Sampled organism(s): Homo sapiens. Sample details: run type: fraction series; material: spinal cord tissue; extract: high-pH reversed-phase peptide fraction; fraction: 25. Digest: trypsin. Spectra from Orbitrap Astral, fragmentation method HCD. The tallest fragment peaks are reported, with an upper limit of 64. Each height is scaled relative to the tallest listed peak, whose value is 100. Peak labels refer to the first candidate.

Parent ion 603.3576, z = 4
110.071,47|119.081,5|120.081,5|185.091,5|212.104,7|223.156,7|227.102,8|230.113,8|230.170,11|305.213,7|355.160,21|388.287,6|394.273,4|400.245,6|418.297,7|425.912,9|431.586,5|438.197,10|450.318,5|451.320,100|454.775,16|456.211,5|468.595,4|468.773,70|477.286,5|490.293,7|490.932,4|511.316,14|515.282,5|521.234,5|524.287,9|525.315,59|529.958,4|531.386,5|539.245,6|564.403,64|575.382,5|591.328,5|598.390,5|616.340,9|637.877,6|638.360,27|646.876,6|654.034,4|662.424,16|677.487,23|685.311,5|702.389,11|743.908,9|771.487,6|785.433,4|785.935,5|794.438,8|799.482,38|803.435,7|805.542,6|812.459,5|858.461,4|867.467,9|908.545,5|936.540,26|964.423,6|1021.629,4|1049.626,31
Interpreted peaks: Imm-H at 110.071, QT-H2O internal at 212.104, PE internal at 227.102, QT internal at 230.113, cleaved tag at 305.213, PEQ internal at 355.160, b4++ at 400.245, b1+ at 418.297, b8+++ at 425.912, y1+ at 451.320, PEQT internal at 456.211, b9+++ at 468.595, b5++ at 468.773, b6++ at 525.315, b2+ at 531.386, y2+ at 564.403, b13+++ at 616.340, b8++ at 638.360, b14+++ at 654.034, b3+ at 662.424, y3+ at 677.487, PEQTTQ internal at 685.311, b9++ at 702.389, b10-H2O++ at 743.908, a4+ at 771.487, b11-H2O++ at 794.438, b4+ at 799.482, b11++ at 803.435, y4+ at 805.542, b12-H2O++ at 858.461, b12++ at 867.467, a5+ at 908.545, b5+ at 936.540, a6+ at 1021.629, b6+ at 1049.626
Interpretation: [TMTpro]-ILMHHIPEQTTQLLK[TMTpro]
Confidence: confident, 99%
Calculated mass: 2409.4063 Da; Precursor error: -2.1 ppm; Explained intensity: 79%; Taxon: Homo sapiens; Measured neutral mass: 2409.401 Da